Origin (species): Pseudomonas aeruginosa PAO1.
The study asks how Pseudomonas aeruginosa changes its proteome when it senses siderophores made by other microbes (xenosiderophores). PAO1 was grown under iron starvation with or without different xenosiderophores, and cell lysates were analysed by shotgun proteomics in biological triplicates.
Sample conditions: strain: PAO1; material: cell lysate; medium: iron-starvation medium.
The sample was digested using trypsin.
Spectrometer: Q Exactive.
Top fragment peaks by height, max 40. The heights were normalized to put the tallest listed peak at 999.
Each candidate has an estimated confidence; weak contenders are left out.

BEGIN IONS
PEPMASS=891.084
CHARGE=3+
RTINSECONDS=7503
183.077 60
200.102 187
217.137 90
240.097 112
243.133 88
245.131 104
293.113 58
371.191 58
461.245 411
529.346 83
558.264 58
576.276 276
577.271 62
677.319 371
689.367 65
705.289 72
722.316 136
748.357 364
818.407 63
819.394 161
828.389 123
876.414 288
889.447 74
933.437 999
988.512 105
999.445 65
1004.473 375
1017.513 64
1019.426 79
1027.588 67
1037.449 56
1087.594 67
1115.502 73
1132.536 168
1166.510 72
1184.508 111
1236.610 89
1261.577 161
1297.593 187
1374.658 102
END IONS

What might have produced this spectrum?
- LMYEANPMSFIIEQAGGAATN(+0.98)GTQR 99%

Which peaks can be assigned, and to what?
461.245 y4+, 576.276 y5+, 677.319 y6+, 748.357 y7+, 819.394 y8+, 876.414 y9+, 933.437 y10+, 1004.473 y11+, 1132.536 y12+, 1261.577 y13+, 1374.658 y14+, 245.131 b2+, 722.316 b6+, 1037.449 b9+, 1184.508 b10+, 1297.593 b11+, 558.264 y5-H2O+, 1115.502 y12-NH3+, 705.289 b6-NH3+, 1019.426 b9-H2O+, 217.137 a2+, 200.102 internal QA, 243.133 internal IE, 293.113 internal YE, 371.191 internal IEQ, 689.367 internal PMSFII

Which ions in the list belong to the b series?
b2, b6, b9, b10 and b11.